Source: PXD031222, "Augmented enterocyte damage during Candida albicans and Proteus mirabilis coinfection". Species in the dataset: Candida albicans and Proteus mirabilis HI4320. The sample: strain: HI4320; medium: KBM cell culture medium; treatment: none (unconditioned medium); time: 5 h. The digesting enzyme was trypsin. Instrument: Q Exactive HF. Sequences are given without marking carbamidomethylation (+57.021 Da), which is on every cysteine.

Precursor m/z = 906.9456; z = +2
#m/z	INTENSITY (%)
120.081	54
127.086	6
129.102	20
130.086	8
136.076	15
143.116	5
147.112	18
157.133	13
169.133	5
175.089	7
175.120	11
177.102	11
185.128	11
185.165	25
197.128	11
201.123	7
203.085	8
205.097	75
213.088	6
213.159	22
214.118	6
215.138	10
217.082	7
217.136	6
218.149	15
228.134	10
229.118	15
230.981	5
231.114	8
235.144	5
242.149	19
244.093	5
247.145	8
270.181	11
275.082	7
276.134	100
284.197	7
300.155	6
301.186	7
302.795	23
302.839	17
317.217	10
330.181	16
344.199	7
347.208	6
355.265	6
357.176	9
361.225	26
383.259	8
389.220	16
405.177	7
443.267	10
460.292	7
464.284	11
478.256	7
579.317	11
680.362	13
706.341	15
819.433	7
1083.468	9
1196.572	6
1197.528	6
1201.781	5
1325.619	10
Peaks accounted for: 147.11 -> y1 +K, 218.15 -> y2 +A, 317.22 -> y3 +V, 464.28 -> y4 +F, 579.32 -> y5 +D, 680.36 -> y6 +T, 1083.47 -> y9 +NCE, 1196.57 -> y10 +L, 1325.62 -> y11 +E, 205.10 -> b2 +FG, 276.13 -> b3 +A, 389.22 -> b4 +L, 129.10 -> y1-H2O, 130.09 -> y1-NH3, 201.12 -> y2-NH3, 177.10 -> a2, 361.23 -> a4, 157.13 -> internal AL-CO, 185.13 -> internal AL, 185.17 -> internal LV-CO, 213.16 -> internal LV, 217.08 -> internal TD, 228.13 -> internal LN, 229.12 -> internal VE, 242.15 -> internal GAL, 247.15 -> internal FV, 275.08 -> internal NC, 284.20 -> internal ALV, 357.18 -> internal ELN, 120.08 -> Imm-F
Suggested sequence: FGALVELNCETDFVAK, probability 99%
Calculated monoisotopic mass: 1811.8764 Da; Matched intensity: 66%; Bond coverage: 12 of 15; Protein's organism: Proteus mirabilis; Order not shown by the fragments: F1-G2, N8-E10